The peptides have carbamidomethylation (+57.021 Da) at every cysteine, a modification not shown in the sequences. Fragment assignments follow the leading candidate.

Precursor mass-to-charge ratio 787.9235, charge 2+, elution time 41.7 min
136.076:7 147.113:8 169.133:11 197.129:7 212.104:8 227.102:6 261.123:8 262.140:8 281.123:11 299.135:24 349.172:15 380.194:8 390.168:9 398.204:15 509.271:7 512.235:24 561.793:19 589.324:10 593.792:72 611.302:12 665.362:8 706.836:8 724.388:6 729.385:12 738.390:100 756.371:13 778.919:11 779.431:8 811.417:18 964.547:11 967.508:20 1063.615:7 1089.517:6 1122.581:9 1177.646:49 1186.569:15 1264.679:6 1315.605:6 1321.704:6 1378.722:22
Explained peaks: 136.076 (imm. Y), 147.113 (y1), 169.133 (a2), 197.129 (b2), 212.104 (int(PGG)), 262.140 (y2), 299.135 (int(PGGS)), 349.172 (y3), 380.194 (b5-H2O), 398.204 (b5), 509.271 (int(PGGSPL)), 512.235 (y4), 589.324 (y11++), 611.302 (y5), 665.362 (b8), 724.388 (y6), 729.385 (y15-H2O++), 738.390 (y15++), 778.919 (prec-H2O++), 811.417 (y7), 964.547 (b11), 967.508 (y9), 1063.615 (b12), 1177.646 (y11), 1264.679 (y12), 1321.704 (y13), 1378.722 (y14)
Interpretation: VPGGSPLGVSLVYSDK
How sure: confident, 99%
Modified residues: none; Mass error: -1.7 ppm; Bonds covered: 14 of 15; Observed mass: 1573.832 Da; Order taken from the database: P6-L7

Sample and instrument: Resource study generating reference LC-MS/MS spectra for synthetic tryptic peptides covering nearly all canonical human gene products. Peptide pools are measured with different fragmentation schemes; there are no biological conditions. Sample details: run type: standard. The fragmentation method was HCD. The peptides are synthetic standards.